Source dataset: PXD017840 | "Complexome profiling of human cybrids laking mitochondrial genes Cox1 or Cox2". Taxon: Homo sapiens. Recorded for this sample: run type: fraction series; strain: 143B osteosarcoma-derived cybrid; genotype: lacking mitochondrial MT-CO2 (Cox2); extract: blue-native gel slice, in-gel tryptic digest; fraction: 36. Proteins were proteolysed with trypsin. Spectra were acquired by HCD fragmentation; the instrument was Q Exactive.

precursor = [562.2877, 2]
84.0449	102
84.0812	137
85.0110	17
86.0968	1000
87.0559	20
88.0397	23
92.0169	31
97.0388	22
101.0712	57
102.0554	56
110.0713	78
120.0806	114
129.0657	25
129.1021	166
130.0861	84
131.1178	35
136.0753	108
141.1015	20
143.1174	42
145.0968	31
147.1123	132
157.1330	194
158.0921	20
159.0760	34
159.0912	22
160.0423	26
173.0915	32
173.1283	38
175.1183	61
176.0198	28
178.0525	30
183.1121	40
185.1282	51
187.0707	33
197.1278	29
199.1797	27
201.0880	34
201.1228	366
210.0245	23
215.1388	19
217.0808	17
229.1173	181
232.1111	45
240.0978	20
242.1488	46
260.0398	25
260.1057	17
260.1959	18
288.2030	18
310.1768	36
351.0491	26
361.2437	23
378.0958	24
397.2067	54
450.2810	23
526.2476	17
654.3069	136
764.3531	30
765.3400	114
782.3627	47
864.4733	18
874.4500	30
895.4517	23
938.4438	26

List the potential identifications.
DLIQGAESYK 99%

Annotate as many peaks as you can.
{"imm(E-H2O)": 84.0449, "imm(K-NH3)": 84.0812, "imm(L/I)": 86.0968, "a1": 88.0397, "imm(Q)": 101.0712, "imm(E)": 102.0554, "int GA": 129.0657, "y1-H2O": 129.1021, "y1-NH3": 130.0861, "imm(Y)": 136.0753, "y1": 147.1123, "int AE-CO": 173.0915, "int AE": 201.0880, "a2": 201.1228, "int ES": 217.0808, "b2": 229.1173, "int IQ": 242.1488, "y2": 310.1768, "y3": 397.2067, "y4": 526.2476, "y6": 654.3069, "y7-H2O": 764.3531, "y7-NH3": 765.3400, "y7": 782.3627, "y8": 895.4517}

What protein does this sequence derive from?
GRIP and coiled-coil domain-containing protein 2 (GCC2, Q8IWJ2), residues 1011 to 1020.

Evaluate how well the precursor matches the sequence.
Using the theoretical m/z of 562.2851, one obtains an error of +4.6 ppm.

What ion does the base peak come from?
Assignment for m/z 86.0968: imm(L/I), i.e. the immonium ion of leucine or isoleucine.

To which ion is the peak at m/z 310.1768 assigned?
At m/z 310.1768 the ion is y2, which denotes the last 2 residues (YK), charge 1+.